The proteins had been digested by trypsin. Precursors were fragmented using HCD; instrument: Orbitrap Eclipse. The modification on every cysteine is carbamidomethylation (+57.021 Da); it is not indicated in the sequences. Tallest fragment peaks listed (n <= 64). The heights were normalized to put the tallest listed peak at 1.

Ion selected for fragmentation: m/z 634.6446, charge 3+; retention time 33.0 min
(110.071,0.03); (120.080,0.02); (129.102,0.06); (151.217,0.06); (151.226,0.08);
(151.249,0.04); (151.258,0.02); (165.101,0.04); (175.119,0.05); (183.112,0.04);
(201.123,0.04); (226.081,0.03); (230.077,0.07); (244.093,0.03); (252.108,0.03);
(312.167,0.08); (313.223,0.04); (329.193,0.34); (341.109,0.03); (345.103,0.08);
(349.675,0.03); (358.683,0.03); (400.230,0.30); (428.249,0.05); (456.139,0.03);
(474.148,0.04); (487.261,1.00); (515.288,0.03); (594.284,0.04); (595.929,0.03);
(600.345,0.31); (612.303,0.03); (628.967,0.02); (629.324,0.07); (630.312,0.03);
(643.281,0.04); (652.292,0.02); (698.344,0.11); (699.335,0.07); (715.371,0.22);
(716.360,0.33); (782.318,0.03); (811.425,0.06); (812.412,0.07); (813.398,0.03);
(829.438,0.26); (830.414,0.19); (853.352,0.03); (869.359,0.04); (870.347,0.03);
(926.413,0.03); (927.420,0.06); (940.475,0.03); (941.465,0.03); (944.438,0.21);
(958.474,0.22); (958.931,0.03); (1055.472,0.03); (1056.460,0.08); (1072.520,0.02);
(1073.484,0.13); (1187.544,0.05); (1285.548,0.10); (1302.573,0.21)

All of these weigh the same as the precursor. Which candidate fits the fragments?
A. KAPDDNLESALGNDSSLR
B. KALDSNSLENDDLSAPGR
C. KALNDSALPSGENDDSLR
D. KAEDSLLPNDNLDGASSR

The answer is B.

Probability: 0.99
Assignments: 175.119 y1; 329.193 y3; 165.101 y3²⁺; 400.230 y4; 487.261 y5; 600.345 y6; 715.371 y7; 944.438 y9; 1073.484 y10; 313.223 b3; 428.249 b4; 515.288 b5; 629.324 b6; 716.360 b7; 358.683 b7²⁺; 829.438 b8; 958.474 b9; 1072.520 b10; 1187.544 b11; 594.284 b11²⁺; 1302.573 b12; 312.167 y3-NH3; 927.420 y9-NH3; 1055.472 y10-H2O; 1056.460 y10-NH3; 183.112 b2-NH3; 612.303 b6-NH3; 698.344 b7-H2O; 699.335 b7-NH3; 349.675 b7-H2O²⁺; 811.425 b8-H2O; 812.412 b8-NH3; 940.475 b9-H2O; 941.465 b9-NH3; 1285.548 b12-NH3; 643.281 b12-NH3²⁺; 628.967 parent-NH3³⁺; 201.123 SL internal; 226.081 EN-H2O internal; 230.077 ND internal; 244.093 EN internal; 345.103 NDD internal; 474.148 ENDD internal